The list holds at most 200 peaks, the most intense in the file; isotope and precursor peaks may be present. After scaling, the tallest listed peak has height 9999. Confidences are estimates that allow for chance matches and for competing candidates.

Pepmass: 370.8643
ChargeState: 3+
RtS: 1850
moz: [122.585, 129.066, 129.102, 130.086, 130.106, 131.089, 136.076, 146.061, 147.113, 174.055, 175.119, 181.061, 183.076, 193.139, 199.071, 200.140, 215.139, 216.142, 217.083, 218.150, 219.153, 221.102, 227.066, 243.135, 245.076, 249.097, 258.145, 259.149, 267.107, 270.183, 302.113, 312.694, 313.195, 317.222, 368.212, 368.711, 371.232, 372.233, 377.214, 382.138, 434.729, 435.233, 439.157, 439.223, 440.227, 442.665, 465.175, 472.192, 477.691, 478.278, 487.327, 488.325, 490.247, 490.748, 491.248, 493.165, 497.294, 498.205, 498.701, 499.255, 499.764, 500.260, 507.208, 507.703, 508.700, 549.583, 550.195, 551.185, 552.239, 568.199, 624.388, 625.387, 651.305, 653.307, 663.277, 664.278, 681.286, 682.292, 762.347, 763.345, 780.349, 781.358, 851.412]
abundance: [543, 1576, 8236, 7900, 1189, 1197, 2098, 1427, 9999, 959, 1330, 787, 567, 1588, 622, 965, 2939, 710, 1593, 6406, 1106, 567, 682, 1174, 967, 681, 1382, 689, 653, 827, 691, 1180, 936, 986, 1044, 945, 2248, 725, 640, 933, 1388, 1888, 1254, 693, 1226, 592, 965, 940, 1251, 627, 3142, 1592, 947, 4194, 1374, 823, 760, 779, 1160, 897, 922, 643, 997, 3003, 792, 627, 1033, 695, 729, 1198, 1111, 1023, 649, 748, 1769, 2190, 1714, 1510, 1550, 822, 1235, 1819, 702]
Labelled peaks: y1 = 147.11, y1-H2O = 129.10, y1-NH3 = 130.09, y2 = 218.15, y9-NH3++ = 490.75, y5 = 487.33, a2 = 215.14, b6-H2O = 663.28, b6 = 681.29, int. ED-CO = 217.08, b6 isotope = 682.29, y8++ = 434.73, y9-NH3++ isotope = 491.25, int. DEHG = 439.16, y1-NH3 isotope = 131.09, y1-H2O isotope = 130.11, y6++ = 312.69, b2 = 243.14, y6 = 624.39, y2 isotope = 219.15, y7-H2O++ = 368.21, y3 = 317.22, int. ED = 245.08, y2-H2O = 200.14, y9-H2O++ = 490.25, y7-H2O++ isotope = 368.71, y6++ isotope = 313.20, int. DEH = 382.14, y9++ = 499.26, int. GLV = 270.18, a2 isotope = 216.14, y8-NH3 = 851.41, int. ED-H2O = 227.07, y7++ = 377.21
Matches:
- LEDEHGLVAK (firm)
Chemical formula: C48H79N13O17
Matched intensity: 58%
Bonds covered: 9 of 9
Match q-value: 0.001
From protein: Myosin heavy chain (RvY_17692, A0A1D1W301)
Position in protein: 1101-1110

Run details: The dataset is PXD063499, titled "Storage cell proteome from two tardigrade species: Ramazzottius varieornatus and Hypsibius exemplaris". Species in the dataset: Ramazzottius varieornatus and Hypsibius exemplaris. Experimental condition: material: storage cells; treatment: starved 48 h. The proteins had been digested by trypsin. Data were collected with HCD fragmentation on Orbitrap Exploris 480.